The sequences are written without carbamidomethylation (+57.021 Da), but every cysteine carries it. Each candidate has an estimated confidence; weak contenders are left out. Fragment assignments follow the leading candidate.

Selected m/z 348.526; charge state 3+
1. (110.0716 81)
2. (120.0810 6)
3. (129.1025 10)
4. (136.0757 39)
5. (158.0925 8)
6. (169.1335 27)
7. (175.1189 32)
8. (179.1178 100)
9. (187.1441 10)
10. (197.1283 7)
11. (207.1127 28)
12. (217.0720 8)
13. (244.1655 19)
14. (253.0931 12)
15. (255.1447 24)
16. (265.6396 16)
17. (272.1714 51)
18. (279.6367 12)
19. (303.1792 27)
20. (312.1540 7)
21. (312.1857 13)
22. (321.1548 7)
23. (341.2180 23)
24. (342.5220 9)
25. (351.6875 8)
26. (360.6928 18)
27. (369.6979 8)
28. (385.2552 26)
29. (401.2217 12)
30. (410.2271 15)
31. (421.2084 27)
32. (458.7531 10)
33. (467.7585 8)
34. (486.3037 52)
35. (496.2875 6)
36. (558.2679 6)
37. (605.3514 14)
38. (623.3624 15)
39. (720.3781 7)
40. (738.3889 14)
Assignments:
- y4, 486.30
- y2, 272.17
- y1, 175.12
- y3, 385.26
- y2-NH3, 255.14
- b5++, 279.64
- p-H2O+++, 342.52
- b3++, 158.09
- b6-H2O++, 321.15
- b5, 558.27
Best candidate: RSANETLPR
P(correct): 99%
Not ruled out: none found
PTMs: none
Matched intensity: 28%
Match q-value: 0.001
Observed mass: 1042.556 Da
Residues the ladder does not order: R1-A3, N4-E5

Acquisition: Digestion was done with trypsin. Peptides were fragmented with HCD and the spectra were recorded on Q Exactive HF.